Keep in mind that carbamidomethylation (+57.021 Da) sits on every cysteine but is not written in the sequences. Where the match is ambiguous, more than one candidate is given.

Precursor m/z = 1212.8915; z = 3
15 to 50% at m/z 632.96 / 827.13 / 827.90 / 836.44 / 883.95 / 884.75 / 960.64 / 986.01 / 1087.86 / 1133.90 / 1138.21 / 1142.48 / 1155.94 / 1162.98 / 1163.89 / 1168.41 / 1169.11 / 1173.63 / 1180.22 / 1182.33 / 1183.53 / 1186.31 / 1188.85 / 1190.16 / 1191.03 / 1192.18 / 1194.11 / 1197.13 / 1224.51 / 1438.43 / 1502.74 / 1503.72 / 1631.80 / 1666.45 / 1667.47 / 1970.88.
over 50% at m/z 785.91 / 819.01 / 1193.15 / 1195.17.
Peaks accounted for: none made
Rank 1: unknown
Observed mass: 3635.653 Da

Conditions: For digestion, trypsin was used. How were the ions fragmented? By CID. Fragment m/z values are accurate only to about 0.5.